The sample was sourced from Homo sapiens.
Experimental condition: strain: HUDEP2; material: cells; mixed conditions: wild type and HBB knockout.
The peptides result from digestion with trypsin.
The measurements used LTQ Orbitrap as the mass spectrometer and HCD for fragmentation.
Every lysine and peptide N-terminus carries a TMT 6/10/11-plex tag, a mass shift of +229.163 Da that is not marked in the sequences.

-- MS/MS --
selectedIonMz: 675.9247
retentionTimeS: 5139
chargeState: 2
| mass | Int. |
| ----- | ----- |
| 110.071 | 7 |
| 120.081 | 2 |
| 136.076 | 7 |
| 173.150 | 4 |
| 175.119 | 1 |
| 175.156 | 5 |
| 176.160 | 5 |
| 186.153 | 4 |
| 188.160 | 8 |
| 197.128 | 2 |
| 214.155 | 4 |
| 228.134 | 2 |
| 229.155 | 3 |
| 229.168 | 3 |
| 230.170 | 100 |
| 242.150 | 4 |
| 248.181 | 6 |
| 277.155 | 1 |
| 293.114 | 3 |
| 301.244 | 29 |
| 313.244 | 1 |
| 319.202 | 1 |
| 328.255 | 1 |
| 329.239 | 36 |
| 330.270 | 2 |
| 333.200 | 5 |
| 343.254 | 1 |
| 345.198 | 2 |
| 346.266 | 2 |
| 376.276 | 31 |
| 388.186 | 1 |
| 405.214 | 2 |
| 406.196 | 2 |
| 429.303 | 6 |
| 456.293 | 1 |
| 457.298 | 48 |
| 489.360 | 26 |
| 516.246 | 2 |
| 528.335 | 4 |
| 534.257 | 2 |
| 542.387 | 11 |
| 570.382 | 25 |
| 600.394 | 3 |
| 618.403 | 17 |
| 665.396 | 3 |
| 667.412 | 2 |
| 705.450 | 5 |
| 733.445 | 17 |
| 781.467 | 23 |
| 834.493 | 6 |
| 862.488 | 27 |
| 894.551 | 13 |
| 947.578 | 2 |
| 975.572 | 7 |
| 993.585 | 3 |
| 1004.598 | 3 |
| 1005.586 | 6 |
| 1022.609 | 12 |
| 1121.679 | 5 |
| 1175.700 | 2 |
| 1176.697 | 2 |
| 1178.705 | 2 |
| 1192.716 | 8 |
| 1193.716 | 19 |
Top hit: VQLYELK (secure)
Modified residues: only the fixed ones
Formula: C58[13C]8H109N11[15N]2O16
Precursor error: +1.8 ppm
Backbone bonds with an ion: 6 of 6
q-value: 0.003
Source protein: Pre-mRNA-splicing factor 38B (PRPF38B, Q5VTL8)
Position in protein: 74-80
Species: Homo sapiens
Measured neutral mass: 1349.835 Da
Order not fixed by the main ion series: none
Peak labels: 230.170 = intact tag, 457.298 = b2+, 329.239 = b1+, 376.276 = y1+, 301.244 = a1+, 862.488 = b5+, 489.360 = y2+, 570.382 = b3+, 781.467 = y4+, 733.445 = b4+, 618.403 = y3+, 894.551 = y5+, 1022.609 = y6+, 542.387 = a3+, 136.076 = Imm-Y, 975.572 = b6+, 429.303 = a2+, 834.493 = a5+, 1005.586 = y6-NH3+, 705.450 = a4+, 214.155 = int QL-CO, 242.150 = int QL, 293.114 = int YE, 600.394 = y3-H2O+, 1004.598 = y6-H2O+, 947.578 = a6+, 534.257 = int QLYE, 405.214 = int QLY, 667.412 = p-NH3++, 406.196 = int LYE, 277.155 = int LY, 388.186 = int LYE-H2O